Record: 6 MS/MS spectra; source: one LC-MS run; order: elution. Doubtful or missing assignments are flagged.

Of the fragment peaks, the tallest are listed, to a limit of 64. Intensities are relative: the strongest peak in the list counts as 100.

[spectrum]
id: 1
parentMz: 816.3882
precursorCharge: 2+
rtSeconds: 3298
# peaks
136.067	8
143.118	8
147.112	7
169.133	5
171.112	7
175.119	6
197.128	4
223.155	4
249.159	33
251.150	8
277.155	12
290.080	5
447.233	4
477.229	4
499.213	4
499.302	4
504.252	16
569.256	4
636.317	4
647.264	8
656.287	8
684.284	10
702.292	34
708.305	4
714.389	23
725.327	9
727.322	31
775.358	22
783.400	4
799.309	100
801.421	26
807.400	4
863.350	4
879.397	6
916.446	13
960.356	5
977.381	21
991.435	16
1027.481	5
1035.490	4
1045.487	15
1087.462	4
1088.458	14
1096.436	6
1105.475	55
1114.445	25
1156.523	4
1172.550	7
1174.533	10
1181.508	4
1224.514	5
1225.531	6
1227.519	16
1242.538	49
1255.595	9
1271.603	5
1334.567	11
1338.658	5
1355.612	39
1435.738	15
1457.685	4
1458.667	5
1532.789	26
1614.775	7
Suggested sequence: YILHNTDYISGGEK + a sodium ion in place of a proton (+21.982 Da) (site open)
Certainty: 90%
Other candidates: n/a
What each peak is:
ion	m/z
y1	147.112
a2	249.159
b2	277.155
y5	477.229
b7	879.397
y9	991.435
y10-18	1087.462
y10-17	1088.458
y10	1105.475
y11-18	1224.514
y11	1242.538
y12	1355.612

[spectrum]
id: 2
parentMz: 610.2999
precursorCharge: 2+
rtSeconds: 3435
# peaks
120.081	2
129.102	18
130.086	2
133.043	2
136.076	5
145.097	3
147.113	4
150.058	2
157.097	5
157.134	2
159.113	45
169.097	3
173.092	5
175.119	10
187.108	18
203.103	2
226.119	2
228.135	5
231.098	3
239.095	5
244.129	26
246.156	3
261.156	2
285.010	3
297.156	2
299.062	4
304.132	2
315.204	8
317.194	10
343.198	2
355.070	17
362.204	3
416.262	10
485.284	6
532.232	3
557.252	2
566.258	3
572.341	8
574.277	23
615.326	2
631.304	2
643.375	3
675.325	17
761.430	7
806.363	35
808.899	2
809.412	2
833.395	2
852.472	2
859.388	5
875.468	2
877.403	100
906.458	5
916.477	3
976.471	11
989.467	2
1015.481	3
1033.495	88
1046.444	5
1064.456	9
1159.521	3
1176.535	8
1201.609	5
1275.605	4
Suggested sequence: SVGVAM(ox)T(-h2o)C(cam)VAAR
Certainty: 90%
Other candidates: n/a
Calculated mass: 1218.5849 Da; Share of listed intensity explained: 67%; Order not shown by the fragments: S1-V2, M6-C8
What each peak is:
ion	m/z
int. VG-28	129.102
immonium C(cam)	133.043
int. VG	157.097
a2	159.113
b2-18	169.097
y1	175.119
b2	187.108
b3-18	226.119
int. GVA	228.135
b3	244.129
y2	246.156
a4	315.204
y3	317.194
b4	343.198
y4	416.262
y7	806.363
y8-18	859.388
y8	877.403
y9	976.471
y10-18	1015.481
y10	1033.495

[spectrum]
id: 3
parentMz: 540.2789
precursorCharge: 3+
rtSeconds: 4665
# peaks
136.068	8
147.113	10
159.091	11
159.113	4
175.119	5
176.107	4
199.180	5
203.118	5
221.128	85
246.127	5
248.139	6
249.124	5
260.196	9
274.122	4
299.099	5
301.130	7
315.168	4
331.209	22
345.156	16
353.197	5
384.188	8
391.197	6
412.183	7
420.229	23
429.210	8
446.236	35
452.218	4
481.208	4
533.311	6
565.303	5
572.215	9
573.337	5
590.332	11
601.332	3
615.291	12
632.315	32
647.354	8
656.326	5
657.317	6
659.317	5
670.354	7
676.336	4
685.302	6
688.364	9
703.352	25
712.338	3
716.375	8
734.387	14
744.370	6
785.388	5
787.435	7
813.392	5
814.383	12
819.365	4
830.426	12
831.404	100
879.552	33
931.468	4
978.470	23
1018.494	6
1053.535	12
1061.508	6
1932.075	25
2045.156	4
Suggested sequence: FKDPISVEAWN(deam)GVR
Certainty: 98%
Other candidates: n/a
Calculated mass: 1617.8151 Da; Share of listed intensity explained: 27%; Order not shown by the fragments: F1-D3, P4-I5, G12-V13
What each peak is:
ion	m/z
immonium W	159.091
y1	175.119
y3	331.209
b3	391.197
y4-17	429.210
y4	446.236
a5	573.337
b5	601.332
y5-17	615.291
y5	632.315
b6-18	670.354
b6	688.364
y6	703.352
b7	787.435
y7-18	814.383
y8	931.468
y9	1018.494

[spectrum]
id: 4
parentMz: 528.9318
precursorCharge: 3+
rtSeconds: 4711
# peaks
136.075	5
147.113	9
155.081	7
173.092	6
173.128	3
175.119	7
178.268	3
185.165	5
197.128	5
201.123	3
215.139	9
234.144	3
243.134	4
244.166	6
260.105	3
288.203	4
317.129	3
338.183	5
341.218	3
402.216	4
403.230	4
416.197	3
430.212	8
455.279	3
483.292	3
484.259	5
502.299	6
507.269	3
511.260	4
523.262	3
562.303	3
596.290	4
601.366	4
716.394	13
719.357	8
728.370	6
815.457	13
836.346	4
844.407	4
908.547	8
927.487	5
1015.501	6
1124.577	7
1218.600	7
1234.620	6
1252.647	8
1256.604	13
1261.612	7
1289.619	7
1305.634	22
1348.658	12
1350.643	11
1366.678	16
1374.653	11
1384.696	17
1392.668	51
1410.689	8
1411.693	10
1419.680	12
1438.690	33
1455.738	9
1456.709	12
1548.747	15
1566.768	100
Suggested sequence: none found

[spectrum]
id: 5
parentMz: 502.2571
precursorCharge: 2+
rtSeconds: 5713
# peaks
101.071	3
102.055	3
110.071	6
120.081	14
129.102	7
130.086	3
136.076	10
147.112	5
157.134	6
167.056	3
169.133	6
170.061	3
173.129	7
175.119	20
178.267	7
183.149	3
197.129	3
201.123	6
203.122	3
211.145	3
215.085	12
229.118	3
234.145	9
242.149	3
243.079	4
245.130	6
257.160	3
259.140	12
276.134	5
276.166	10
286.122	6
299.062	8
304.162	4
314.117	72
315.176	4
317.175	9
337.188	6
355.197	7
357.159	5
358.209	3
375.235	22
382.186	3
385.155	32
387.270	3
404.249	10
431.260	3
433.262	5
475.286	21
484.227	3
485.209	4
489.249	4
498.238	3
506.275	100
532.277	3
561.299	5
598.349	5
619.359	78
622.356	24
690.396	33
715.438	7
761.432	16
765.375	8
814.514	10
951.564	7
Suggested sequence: C(pyrocam)VAAIMVTR
Certainty: 75%
Other candidates: n/a
What each peak is:
ion	m/z
int. VT-28	173.129
y1	175.119
int. VT	201.123
a2	215.085
int. VAA	242.149
b2	243.079
y4-17(2+)	245.130
y2-17	259.140
y2	276.166
a3	286.122
b3	314.117
y6-17(2+)	337.188
a4	357.159
y3-17	358.209
y3	375.235
b4	385.155
y4-17	489.249
b5	498.238
y4	506.275
y5	619.359
y6	690.396
y7	761.432

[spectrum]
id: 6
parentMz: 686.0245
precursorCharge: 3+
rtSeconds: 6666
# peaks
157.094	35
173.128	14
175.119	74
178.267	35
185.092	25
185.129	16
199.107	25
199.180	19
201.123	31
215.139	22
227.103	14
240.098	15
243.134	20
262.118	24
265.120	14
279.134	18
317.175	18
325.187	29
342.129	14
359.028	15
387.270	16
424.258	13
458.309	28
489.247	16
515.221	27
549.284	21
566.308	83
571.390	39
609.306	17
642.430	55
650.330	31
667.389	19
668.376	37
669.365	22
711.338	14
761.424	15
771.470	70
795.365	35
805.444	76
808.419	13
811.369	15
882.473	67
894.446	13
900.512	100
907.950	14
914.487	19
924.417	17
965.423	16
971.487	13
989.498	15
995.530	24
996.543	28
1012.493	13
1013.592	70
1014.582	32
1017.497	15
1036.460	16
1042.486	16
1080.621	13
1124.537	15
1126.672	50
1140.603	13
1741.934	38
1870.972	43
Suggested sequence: SPEDEQDKLLEEALAIVR isolated at M+1
Certainty: 99%
Other candidates: n/a
Calculated mass: 2054.0532 Da; Share of listed intensity explained: 46%; Order not shown by the fragments: S1-P2, D4-K8, I16-V17
What each peak is:
ion	m/z
a2	157.094
y1	175.119
b2	185.092
int. AL	185.129
int. PE-28	199.107
int. LE-28	215.139
int. PE	227.103
int. LE	243.134
int. PED	342.129
y3	387.270
y4	458.309
y5	571.390
y6	642.430
y7	771.470
y14-17(2+)	805.444
y8	900.512
y9	1013.592
y10	1126.672
y15	1741.934
y16	1870.972

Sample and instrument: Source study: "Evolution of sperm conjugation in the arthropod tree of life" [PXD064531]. Conditions of this sample: organism: Cuerna striata; material: spermatostyles (pooled from several males); extract: SDS-PAGE gel slice, in-gel tryptic digest; fraction: gel slice 2. Protease: trypsin. The spectra were recorded on Orbitrap Fusion Lumos.